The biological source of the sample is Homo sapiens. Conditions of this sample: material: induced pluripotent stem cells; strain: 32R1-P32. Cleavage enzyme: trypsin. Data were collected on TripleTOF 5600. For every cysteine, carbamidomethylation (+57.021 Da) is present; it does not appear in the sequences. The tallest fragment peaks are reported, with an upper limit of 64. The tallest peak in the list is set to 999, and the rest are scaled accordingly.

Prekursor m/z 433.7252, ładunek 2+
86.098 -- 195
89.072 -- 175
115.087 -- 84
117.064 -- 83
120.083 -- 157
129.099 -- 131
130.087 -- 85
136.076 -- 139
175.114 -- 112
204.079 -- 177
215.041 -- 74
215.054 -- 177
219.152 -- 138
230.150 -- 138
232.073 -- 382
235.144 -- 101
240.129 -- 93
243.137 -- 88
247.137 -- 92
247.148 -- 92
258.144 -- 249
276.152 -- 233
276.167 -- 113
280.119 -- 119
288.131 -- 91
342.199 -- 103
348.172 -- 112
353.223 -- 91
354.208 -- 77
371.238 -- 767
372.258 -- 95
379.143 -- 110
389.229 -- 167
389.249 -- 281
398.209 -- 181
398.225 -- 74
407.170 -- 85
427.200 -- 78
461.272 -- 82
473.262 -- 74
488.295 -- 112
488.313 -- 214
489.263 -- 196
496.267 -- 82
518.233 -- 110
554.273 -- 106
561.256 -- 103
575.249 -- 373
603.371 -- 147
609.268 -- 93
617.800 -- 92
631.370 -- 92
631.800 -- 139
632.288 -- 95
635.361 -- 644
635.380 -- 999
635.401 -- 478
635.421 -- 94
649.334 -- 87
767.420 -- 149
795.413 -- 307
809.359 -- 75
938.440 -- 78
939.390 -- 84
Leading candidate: ACFVLEK [firm, 98%]
Calculated mass: 865.4368 Da
Share of listed intensity explained: 30%
Protein: Melanoma-associated antigen D1 (MAGED1, Q9Y5V3)
Position in protein: 516-522
Organism: Homo sapiens
Neutral mass: 865.436 Da
Peak identities: 86.098 is Imm-L/I; 120.083 is Imm-F; 130.087 is y(1)-NH3; 204.079 is a(2); 232.073 is b(2); 258.144 is y(2)-H2O; 276.152 is y(2); 379.143 is b(3); 398.209 is y(6)++; 488.313 is y(4); 635.380 is y(5); 795.413 is y(6)